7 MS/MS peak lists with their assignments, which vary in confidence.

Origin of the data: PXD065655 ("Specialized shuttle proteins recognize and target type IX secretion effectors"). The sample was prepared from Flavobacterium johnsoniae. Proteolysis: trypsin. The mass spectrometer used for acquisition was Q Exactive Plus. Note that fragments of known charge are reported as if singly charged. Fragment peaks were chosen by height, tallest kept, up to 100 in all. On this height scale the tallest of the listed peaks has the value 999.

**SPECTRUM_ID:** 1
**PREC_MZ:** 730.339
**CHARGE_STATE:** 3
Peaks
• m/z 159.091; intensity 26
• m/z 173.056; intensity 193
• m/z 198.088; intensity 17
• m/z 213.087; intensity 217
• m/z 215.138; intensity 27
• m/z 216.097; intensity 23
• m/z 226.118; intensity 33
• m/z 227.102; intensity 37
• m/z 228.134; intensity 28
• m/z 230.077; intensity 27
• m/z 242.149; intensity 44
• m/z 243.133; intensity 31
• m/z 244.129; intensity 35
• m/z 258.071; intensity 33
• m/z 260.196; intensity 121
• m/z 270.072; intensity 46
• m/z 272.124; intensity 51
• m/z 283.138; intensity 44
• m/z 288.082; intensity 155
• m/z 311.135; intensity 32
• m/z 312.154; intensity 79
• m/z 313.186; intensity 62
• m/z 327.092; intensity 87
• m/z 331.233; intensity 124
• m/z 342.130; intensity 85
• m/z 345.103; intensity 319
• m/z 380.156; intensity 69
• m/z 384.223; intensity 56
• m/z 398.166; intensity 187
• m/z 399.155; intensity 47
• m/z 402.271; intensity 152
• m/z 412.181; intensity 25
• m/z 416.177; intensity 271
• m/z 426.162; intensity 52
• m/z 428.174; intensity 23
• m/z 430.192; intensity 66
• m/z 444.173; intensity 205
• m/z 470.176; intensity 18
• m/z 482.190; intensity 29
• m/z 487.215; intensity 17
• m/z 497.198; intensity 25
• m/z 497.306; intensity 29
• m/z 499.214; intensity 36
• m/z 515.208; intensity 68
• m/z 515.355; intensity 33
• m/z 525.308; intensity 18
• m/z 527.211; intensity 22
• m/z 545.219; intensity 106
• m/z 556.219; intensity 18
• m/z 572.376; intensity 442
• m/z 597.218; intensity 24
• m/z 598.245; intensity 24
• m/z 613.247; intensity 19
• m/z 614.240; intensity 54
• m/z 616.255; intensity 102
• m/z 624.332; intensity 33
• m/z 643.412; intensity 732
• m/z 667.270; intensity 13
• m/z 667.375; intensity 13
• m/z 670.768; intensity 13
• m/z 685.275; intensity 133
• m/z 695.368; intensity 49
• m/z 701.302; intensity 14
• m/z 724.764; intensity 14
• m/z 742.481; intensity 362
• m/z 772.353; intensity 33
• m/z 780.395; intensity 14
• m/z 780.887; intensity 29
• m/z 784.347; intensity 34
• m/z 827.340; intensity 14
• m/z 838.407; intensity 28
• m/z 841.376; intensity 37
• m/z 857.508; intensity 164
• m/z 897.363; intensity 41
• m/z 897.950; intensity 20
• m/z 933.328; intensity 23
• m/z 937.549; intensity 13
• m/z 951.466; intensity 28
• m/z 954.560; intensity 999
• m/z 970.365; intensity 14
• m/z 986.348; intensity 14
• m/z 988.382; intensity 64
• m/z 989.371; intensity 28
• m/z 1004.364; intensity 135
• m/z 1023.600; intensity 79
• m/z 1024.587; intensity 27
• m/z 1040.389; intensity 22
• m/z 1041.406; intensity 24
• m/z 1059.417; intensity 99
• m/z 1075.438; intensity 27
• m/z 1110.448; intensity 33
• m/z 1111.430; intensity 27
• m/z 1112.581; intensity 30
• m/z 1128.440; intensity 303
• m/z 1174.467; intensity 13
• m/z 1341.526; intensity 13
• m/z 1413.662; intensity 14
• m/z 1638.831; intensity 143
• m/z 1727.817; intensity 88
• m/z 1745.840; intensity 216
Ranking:
- DGDGVADKDDAC[+57.0215]P[+15.9949]DVAGLAALK, probability 0.70
Matched peaks: {"b2+": 173.056, "int(GVA)": 228.134, "int(GDG)": 230.077, "int(AGL)": 242.149, "int(DK)": 244.129, "y2+": 260.196, "b3-H2O+": 270.072, "int(DGV)": 272.124, "b3+": 288.082, "int(AGLA)": 313.186, "b4-H2O+": 327.092, "y3+": 331.233, "b4+": 345.103, "y4+": 402.271, "a5+": 416.177, "b5-H2O+": 426.162, "b9-H2O++": 428.174, "int(ADKD)": 430.192, "b5+": 444.173, "a6+": 487.215, "b6-H2O+": 497.198, "b6+": 515.208, "y5+": 515.355, "y6+": 572.376, "y7+": 643.412, "y8+": 742.481, "y15++": 780.395, "y9+": 857.508, "y19++": 951.466, "b10-H2O+": 970.365, "b10+": 988.382, "b11-H2O+": 1041.406, "b11+": 1059.417, "y11-H2O+": 1112.581, "y14-H2O+": 1413.662, "y17-H2O+": 1727.817, "y17+": 1745.840}

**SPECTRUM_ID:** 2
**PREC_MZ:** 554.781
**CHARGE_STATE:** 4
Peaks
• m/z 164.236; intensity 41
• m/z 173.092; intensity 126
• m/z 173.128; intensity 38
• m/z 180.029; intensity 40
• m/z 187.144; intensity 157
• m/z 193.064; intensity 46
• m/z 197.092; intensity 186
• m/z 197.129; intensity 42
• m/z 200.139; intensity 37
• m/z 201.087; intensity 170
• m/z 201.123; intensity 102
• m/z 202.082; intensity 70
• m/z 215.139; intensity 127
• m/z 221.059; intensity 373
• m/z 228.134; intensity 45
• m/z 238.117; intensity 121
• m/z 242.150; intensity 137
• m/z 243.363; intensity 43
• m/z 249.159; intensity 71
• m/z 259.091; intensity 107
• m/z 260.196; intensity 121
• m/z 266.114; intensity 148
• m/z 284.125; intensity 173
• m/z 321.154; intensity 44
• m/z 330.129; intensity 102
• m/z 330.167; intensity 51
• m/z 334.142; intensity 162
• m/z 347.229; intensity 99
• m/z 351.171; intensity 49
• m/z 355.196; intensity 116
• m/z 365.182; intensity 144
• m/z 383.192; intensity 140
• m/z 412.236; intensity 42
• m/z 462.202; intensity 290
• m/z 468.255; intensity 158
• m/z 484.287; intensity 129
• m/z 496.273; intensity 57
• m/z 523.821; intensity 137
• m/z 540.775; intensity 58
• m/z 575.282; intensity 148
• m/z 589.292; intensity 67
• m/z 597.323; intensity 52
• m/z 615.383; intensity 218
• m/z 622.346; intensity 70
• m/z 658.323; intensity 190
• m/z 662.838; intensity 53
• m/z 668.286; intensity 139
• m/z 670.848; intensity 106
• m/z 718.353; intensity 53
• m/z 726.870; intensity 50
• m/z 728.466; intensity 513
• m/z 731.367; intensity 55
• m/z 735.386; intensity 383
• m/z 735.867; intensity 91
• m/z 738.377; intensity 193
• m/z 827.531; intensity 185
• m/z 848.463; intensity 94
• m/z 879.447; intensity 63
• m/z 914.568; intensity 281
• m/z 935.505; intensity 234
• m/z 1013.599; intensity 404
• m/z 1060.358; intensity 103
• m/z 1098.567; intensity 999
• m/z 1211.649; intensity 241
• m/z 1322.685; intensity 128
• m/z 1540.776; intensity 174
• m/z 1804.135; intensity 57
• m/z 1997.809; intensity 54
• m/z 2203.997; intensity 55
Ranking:
- M[+31.9898]GLQLTAEEIYSINHHSLK, probability 0.90
Matched peaks: {"int(TA)": 173.092, "int(SI-CO)": 173.128, "int(LT-CO)": 187.144, "a2+": 193.064, "int(LT-H2O)": 197.129, "int(IN-CO)": 200.139, "int(AE)": 201.087, "int(SI)": 201.123, "int(LT)": 215.139, "b2+": 221.059, "int(IN)": 228.134, "int(LQ)": 242.150, "int(EE)": 259.091, "y2+": 260.196, "int(AEE)": 330.129, "b3+": 334.142, "y3+": 347.229, "b4+": 462.202, "y8++": 468.255, "y4+": 484.287, "y9-H2O++": 540.775, "b5+": 575.282, "y10-H2O++": 597.323, "b6-H2O+": 658.323, "y11++": 670.848, "y6-NH3+": 718.353, "y6+": 735.386, "y7+": 848.463, "y8+": 935.505, "y9+": 1098.567, "y10+": 1211.649, "y11-H2O+": 1322.685, "y13+": 1540.776}

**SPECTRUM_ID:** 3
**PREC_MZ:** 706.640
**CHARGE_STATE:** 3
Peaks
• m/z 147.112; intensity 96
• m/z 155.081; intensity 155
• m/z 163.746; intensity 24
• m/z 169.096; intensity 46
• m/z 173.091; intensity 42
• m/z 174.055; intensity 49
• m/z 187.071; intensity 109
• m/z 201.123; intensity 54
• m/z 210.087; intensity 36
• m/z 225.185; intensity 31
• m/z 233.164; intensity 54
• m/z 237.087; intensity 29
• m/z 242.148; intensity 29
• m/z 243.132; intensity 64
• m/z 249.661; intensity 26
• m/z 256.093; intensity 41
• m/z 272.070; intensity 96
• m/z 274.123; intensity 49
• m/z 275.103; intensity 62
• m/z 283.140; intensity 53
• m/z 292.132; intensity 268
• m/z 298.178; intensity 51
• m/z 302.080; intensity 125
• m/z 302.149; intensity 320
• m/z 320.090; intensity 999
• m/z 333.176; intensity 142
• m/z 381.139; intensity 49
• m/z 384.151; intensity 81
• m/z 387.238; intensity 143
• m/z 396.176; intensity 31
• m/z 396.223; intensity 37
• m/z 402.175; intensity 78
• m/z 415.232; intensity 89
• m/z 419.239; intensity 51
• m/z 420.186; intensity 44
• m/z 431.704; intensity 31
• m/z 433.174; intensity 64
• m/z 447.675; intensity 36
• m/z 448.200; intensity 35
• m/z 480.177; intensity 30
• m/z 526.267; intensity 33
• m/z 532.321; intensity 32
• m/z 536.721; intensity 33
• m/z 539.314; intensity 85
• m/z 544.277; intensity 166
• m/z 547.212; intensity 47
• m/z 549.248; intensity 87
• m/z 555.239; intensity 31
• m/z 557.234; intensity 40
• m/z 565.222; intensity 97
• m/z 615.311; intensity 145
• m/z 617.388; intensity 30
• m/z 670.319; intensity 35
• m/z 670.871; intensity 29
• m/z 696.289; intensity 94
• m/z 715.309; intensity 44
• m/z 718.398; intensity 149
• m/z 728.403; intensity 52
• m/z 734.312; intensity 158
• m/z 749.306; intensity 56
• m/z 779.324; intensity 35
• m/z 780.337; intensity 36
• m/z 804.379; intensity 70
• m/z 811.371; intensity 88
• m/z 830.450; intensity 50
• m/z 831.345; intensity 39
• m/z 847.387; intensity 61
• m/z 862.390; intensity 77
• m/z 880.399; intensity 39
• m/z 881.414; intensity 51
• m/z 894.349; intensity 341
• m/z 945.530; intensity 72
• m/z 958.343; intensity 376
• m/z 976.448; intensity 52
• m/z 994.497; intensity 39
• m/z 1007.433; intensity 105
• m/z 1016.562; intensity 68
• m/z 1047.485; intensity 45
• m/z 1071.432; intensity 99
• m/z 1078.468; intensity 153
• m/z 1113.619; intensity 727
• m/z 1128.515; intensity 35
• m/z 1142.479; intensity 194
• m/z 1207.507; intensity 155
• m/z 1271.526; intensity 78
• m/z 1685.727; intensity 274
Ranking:
- DGM[+15.9949]IPGFIEALDMM[+31.9898]TDGEK, probability 0.60
- DGM[+15.9949]IPGFIEALDM[+31.9898]MTDGEK, probability 0.30
Too few site-determining ions to place the modification firmly.
Matched peaks under the best match: {"y1+": 147.112, "b3-CH4SO+": 256.093, "b3-H2O+": 302.080, "int(PGF)": 302.149, "b3+": 320.090, "y3+": 333.176, "int(IPGF)": 415.232, "b4+": 433.174, "y4+": 448.200, "int(PGFIE)": 544.277, "y5+": 549.248, "int(PGFIEA)": 615.311, "b7-CH4SO+": 670.319, "b7+": 734.312, "b8+": 847.387, "y8+": 958.343, "b9+": 976.448, "b10+": 1047.485, "y9+": 1071.432, "y10+": 1142.479, "y11+": 1271.526, "y15+": 1685.727}

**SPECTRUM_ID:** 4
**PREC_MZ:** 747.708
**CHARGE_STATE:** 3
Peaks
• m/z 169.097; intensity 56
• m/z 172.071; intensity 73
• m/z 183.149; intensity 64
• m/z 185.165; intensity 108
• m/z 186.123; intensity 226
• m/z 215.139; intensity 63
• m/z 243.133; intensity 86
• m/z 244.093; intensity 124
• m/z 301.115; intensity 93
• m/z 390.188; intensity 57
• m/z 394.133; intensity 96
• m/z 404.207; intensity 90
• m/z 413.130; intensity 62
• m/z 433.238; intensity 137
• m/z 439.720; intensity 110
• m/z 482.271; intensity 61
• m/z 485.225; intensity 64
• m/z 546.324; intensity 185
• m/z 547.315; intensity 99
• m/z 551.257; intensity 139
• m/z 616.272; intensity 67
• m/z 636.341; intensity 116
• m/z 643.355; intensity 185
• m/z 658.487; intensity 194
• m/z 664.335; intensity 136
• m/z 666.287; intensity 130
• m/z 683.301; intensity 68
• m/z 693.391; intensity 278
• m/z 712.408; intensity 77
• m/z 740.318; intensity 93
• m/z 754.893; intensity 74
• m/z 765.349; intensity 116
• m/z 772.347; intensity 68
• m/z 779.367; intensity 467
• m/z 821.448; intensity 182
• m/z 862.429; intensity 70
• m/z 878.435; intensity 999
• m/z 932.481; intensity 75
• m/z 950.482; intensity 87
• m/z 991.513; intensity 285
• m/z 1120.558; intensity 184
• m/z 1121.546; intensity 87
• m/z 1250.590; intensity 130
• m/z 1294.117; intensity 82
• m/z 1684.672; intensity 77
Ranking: none found

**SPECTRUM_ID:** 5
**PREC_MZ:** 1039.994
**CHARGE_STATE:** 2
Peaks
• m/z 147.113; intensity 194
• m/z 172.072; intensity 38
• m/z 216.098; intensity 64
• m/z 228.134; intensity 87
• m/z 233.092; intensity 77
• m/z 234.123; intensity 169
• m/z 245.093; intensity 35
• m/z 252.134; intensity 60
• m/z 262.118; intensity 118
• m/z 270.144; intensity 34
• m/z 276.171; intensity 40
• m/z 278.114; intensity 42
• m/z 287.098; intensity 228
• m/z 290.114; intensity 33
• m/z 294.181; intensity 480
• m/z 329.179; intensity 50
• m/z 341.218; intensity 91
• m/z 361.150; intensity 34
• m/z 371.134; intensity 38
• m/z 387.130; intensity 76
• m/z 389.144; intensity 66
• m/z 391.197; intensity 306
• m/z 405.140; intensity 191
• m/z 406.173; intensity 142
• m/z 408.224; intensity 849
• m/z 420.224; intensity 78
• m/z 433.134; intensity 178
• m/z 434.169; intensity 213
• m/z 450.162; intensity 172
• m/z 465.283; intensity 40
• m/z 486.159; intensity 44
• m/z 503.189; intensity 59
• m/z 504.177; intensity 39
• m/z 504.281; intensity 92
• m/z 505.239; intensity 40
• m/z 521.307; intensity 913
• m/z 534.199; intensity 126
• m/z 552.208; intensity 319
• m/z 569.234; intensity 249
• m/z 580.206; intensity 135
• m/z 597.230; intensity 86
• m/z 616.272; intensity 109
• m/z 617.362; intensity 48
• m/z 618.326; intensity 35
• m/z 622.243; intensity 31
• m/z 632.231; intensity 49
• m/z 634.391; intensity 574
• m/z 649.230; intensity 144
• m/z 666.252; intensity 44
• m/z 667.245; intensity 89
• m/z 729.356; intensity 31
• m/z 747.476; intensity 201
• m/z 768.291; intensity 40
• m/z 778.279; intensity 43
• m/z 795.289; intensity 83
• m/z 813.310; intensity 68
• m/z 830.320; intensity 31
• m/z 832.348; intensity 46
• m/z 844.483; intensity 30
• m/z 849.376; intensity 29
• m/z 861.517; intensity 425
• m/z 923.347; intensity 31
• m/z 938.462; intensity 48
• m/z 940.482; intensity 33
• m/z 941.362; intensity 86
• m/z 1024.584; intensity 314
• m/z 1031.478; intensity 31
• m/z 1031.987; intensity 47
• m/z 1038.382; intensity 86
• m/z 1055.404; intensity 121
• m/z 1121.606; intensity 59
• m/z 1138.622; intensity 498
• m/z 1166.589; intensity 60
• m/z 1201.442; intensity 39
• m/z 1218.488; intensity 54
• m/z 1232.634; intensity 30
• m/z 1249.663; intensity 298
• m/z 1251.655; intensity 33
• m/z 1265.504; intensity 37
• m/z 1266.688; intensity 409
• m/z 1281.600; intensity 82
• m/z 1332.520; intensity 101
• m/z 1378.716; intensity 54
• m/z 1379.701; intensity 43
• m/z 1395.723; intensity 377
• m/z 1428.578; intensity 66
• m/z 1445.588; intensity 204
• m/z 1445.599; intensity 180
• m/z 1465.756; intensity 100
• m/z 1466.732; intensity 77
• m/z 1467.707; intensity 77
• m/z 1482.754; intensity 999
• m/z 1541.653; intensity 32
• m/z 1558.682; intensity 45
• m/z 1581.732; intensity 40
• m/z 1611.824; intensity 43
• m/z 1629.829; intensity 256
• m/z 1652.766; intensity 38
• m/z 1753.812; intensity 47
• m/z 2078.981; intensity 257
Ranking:
- YN[+0.9840]GNFSEQNYNLLLNFK, probability 0.90
- YNGN[+0.9840]FSEQNYNLLLNFK, probability 0.05
Too few site-determining ions to place the modification firmly.
Protein match: SusC-like TonB-dependent receptor (Fjoh_0403, A5FMY7)
Position in protein: 557-573
Matched peaks under the best match: {"y1+": 147.113, "int(GN)": 172.072, "int(NL)": 228.134, "int(NF-CO)": 234.123, "int(NF)": 262.118, "y2-H2O+": 276.171, "int(NY)": 278.114, "int(N[+0.9840]GN)": 287.098, "y2+": 294.181, "int(NLL)": 341.218, "y3-NH3+": 391.197, "int(QNY)": 406.173, "y3+": 408.224, "b4-NH3+": 433.134, "int(N[+0.9840]GNF)": 434.169, "b4+": 450.162, "y4-NH3+": 504.281, "int(NYNL)": 505.239, "y4+": 521.307, "a5+": 569.234, "b5-NH3+": 580.206, "b5+": 597.230, "y5-NH3+": 617.362, "y5+": 634.391, "b6-H2O+": 666.252, "y6+": 747.476, "b7-H2O+": 795.289, "b7+": 813.310, "y7-NH3+": 844.483, "y7+": 861.517, "b8-H2O+": 923.347, "b8+": 941.362, "y8+": 1024.584, "precursor-NH3++": 1031.478, "precursor-NH3++ iso1": 1031.987, "b9-NH3+": 1038.382, "b9+": 1055.404, "y9-NH3+": 1121.606, "y9+": 1138.622, "b10-NH3+": 1201.442, "y10-NH3+": 1249.663, "y10+": 1266.688, "b11+": 1332.520, "y11+": 1395.723, "b12-NH3+": 1428.578, "b12+": 1445.599, "y12+": 1482.754, "b13-NH3+": 1541.653, "b13+": 1558.682, "y13-H2O+": 1611.824, "y13+": 1629.829, "precursor+": 2078.981}

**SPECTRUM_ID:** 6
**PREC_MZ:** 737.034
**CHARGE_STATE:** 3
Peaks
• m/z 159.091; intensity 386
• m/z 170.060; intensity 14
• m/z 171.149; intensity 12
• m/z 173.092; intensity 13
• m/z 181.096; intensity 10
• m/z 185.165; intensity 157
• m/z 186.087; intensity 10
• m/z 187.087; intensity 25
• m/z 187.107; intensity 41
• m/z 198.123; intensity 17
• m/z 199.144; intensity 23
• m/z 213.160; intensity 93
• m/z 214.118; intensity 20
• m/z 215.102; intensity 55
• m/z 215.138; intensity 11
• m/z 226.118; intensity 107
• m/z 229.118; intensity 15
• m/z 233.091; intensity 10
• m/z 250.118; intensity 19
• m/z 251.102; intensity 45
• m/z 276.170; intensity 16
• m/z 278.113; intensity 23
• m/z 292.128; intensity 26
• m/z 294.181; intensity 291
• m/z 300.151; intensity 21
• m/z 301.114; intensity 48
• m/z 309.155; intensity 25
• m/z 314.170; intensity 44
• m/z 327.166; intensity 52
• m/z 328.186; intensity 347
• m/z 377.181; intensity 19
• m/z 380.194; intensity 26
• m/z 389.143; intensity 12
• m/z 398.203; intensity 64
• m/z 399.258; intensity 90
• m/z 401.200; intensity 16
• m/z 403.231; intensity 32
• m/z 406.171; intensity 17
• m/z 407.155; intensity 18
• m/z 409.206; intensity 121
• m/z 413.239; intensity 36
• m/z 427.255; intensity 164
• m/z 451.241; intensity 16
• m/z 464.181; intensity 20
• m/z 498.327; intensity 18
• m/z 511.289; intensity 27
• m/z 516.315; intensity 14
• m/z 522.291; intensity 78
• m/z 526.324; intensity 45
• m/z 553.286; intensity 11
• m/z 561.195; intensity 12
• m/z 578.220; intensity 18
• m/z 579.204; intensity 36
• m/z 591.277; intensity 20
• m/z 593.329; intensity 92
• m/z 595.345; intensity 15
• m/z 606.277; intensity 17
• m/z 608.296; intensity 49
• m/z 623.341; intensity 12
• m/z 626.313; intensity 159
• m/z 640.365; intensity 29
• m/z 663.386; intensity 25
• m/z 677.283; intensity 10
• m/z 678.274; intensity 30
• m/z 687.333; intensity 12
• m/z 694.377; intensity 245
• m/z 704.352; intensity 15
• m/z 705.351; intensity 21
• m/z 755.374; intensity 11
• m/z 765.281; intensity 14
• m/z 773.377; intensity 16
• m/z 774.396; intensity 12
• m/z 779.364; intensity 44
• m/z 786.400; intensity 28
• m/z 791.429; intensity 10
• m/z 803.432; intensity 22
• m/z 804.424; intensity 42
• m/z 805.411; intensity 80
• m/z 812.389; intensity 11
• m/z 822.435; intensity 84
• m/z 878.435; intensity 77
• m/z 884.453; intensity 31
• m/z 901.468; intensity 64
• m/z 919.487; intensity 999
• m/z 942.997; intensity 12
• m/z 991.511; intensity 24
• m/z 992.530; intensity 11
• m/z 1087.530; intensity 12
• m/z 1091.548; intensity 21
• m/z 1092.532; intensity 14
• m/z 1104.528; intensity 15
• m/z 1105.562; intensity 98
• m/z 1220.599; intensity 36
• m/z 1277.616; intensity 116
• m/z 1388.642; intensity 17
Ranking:
- VLDVVNYQ[+0.9840]GDWPQTAIDFK, probability 0.65
- VLDVVNYQGDWPQTAIDFK via the M+1 peak, probability 0.30
A deamidated peptide is hard to tell from a heavier isotope of the unmodified one.
Matched peaks under the best match: {"immonium W": 159.091, "int(VV-CO)": 171.149, "int(TA)": 173.092, "a2+": 185.165, "int(DV-CO)": 187.107, "int(PQ-CO)": 198.123, "int(VV)": 199.144, "b2+": 213.160, "int(VN)": 214.118, "int(DV)": 215.102, "int(PQ)": 226.118, "int(LD)": 229.118, "int(NY-CO)": 250.118, "y2-H2O+": 276.170, "int(NY)": 278.113, "y2+": 294.181, "int(PQT-H2O)": 309.155, "int(DVV)": 314.170, "int(PQT)": 327.166, "b3+": 328.186, "int(VNY)": 377.181, "int(PQTA)": 398.203, "a4+": 399.258, "int(TAID)": 401.200, "int(NYQ[+0.9840])": 407.155, "y3+": 409.206, "b4+": 427.255, "y8-H2O++": 451.241, "a5+": 498.327, "int(PQTAI)": 511.289, "y4+": 522.291, "b5+": 526.324, "y9++": 553.286, "y5+": 593.329, "b6-NH3+": 623.341, "int(PQTAID)": 626.313, "b6+": 640.365, "y6+": 694.377, "b7-NH3+": 786.400, "b7+": 803.432, "y7-H2O+": 804.424, "y7-NH3+": 805.411, "y7+": 822.435, "y8-H2O+": 901.468, "y8+": 919.487, "b10+": 1104.528, "y9+": 1105.562, "y10+": 1220.599, "y11+": 1277.616, "y12-H2O+": 1388.642}

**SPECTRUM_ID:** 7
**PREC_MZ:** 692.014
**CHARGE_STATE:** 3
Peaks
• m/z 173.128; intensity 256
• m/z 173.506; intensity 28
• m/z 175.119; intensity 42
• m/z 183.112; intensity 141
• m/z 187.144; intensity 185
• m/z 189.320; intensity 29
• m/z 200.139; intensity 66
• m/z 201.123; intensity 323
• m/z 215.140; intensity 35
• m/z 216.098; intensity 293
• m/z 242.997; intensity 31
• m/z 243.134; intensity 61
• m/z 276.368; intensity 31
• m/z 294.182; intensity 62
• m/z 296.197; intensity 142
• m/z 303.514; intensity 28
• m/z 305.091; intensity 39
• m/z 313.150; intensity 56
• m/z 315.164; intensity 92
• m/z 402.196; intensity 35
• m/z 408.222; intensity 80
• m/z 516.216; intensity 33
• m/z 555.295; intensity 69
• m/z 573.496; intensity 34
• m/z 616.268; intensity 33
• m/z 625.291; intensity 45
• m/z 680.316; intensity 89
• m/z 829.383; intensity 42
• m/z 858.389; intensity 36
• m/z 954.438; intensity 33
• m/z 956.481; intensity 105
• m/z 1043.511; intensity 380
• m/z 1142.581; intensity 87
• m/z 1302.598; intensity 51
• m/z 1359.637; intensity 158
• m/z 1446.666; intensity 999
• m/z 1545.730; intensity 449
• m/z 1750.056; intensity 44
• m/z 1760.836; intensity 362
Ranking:
- VTISQVSGC[+57.0215]VSSK[+57.0215]EFNFK, probability 0.45
- VTISQVSGC[+57.0215]VSSKE[+57.0215]FNFK, probability 0.30
Too few site-determining ions to place the modification firmly.
Matched peaks under the best match: {"a2+": 173.128, "b2-H2O+": 183.112, "int(TI-CO)": 187.144, "b2+": 201.123, "int(TI)": 215.140, "int(SQ)": 216.098, "y2+": 294.182, "b3-H2O+": 296.197, "int(SGC[+57.0215])": 305.091, "int(K[+57.0215]E)": 315.164, "int(SK[+57.0215]E)": 402.196, "y3+": 408.222, "y4+": 555.295, "y11++": 680.316, "y7+": 956.481, "y8+": 1043.511, "y9+": 1142.581, "y10+": 1302.598, "y11+": 1359.637, "y12+": 1446.666, "y13+": 1545.730, "y15+": 1760.836}